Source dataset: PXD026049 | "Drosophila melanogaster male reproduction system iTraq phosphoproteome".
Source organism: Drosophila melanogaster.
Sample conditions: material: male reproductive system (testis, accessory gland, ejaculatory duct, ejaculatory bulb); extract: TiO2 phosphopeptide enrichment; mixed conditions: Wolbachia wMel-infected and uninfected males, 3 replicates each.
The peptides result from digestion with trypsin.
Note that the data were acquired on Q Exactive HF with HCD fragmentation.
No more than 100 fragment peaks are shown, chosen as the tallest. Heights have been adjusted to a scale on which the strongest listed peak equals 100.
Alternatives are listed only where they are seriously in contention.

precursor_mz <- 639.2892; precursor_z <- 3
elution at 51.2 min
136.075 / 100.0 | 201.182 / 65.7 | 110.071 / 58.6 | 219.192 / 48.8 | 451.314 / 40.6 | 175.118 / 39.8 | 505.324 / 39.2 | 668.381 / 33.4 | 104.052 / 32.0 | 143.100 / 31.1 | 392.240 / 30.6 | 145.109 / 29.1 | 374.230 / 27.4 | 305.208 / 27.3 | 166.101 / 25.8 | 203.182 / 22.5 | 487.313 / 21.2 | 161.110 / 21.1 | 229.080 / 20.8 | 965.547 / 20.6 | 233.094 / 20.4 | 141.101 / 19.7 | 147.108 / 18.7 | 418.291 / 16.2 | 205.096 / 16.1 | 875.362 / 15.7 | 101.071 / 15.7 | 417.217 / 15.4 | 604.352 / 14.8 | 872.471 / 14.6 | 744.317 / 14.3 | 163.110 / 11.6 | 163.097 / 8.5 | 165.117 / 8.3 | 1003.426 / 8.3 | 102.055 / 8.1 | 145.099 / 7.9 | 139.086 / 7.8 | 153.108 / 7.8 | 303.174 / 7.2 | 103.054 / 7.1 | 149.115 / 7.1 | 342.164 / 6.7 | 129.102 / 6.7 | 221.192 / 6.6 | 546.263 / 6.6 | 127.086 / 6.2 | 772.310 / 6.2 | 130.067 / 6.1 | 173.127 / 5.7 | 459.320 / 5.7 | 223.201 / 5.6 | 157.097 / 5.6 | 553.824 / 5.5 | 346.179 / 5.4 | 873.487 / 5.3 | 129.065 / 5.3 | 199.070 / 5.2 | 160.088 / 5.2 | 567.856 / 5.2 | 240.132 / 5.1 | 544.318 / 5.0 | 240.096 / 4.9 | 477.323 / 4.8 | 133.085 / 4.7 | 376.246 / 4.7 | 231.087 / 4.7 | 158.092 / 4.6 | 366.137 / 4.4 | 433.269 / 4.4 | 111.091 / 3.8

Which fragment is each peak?
175.118 y1; 303.174 y2; 417.217 y3; 546.263 y4; 392.240 b1; 505.324 b2; 668.381 b3; 872.471 b5; 158.092 y1-NH3; 744.317 y6-H3PO4; 875.362 y7-H3PO4; 1003.426 y9-H3PO4; 487.313 b2-H2O; 477.323 a2; 101.071 imm. Q; 102.055 imm. E; 104.052 imm. M; 136.075 imm. Y; 305.208 whole tag

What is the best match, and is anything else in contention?
(itraq8)-SLYFGAMS(ph)EENQR (prob. 99%)